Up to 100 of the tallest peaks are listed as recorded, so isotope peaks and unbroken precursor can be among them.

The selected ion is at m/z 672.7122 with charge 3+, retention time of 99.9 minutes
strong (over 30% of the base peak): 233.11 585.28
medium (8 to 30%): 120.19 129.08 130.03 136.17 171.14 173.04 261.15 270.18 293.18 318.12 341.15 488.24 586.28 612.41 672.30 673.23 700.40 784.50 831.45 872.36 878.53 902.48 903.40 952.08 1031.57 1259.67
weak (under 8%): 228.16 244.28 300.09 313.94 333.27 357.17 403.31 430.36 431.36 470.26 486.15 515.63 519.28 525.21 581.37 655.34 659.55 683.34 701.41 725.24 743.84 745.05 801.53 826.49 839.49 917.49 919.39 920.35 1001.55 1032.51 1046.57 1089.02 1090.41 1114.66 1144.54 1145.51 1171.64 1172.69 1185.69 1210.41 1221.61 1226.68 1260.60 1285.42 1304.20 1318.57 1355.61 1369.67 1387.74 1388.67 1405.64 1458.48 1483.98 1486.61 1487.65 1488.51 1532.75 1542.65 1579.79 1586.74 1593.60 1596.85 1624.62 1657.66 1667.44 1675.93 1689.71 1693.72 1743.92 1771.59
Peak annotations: y4 488.24 | y5 +P 585.28 | y5 2+ 293.18 | y6 +D 700.40 | y7 +M 831.45 | y8 +A 902.48 | y9 +E 1031.57 | y10 +I 1144.54 | y11 +D 1259.67 | y12 +K 1387.74 | y13 2+ +V 743.84 | y16 2+ +GLV 878.53 | y17 2+ +F 952.08 | b2 +LF 261.15 | b3 +G 318.12 | b4 +L 431.36 | b10 1114.66 | b11 +A 1185.69 | y2-H2O 270.18 | y4-H2O 470.26 | y6-NH3 683.34 | y14-H2O 2+ 784.50 | b3-H2O 300.09 | b6-NH3 612.41 | a2 233.11 | a4 403.31 | imm. F 120.19 | y5 isotope 586.28 | y6 isotope 701.41 | y8 isotope 903.40 | y9 isotope 1032.51 | y10 isotope 1145.51 | y11 isotope 1260.60
Rank 1: LFGLVVKDIEAMDPSILR
Confidence in the match: 99%
Alternative assignments: none
Mass error: +1.1 ppm
Share of listed intensity explained: 60%
Bonds covered: 14 of 17
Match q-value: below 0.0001
Order taken from the database: S15-R18

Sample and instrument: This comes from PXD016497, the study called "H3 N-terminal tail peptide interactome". Organism: Xenopus laevis. The proteins had been digested by trypsin. The instrument was Orbitrap Fusion, and the fragmentation method was HCD. MS2 resolution: low (0.5 m/z tolerance).